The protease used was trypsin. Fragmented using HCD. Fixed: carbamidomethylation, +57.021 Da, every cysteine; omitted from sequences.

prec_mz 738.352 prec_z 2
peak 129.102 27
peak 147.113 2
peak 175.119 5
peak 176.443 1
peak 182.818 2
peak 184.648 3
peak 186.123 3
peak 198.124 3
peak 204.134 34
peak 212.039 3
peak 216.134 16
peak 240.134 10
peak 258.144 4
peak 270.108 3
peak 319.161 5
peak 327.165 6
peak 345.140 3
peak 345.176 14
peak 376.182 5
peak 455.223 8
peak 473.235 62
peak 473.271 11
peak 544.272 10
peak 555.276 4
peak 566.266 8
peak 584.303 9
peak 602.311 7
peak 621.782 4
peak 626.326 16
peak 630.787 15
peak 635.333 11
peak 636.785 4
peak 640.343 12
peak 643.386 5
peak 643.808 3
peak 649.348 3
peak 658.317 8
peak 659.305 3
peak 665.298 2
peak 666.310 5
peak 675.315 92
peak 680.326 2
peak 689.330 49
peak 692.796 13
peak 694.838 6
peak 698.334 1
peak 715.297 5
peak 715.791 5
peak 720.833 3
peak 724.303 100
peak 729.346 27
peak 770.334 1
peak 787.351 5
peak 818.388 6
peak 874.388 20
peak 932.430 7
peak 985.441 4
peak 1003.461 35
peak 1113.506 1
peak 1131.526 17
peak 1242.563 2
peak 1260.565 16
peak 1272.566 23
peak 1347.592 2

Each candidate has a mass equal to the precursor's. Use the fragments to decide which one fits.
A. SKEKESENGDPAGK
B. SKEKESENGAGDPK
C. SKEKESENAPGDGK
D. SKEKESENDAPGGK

C

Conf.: 99%
Assignments: y1-H2O 129.102; y1 147.113; y2-H2O 186.123; b2-H2O 198.124; y2 204.134; b2 216.134; int(KE-H2O) 240.134; int(KE) 258.144; int(PGD) 270.108; y3 319.161; b3-H2O 327.165; b3 345.176; y4 376.182; y5-H2O 455.223; y5 473.235; b4 473.271; y6 544.272; y11++ 566.266; b5-H2O 584.303; b5 602.311; y12-H2O++ 621.782; y12++ 630.787; b12++ 636.785; y7 658.317; b13++ 665.298; y13++ 694.838; prec-H2O++ 729.346; y8-NH3 770.334; y8 787.351; b7 818.388; y9 874.388; b8 932.430; b9 1003.461; y11-H2O 1113.506; y11 1131.526; y12-H2O 1242.563; y12 1260.565; b12 1272.566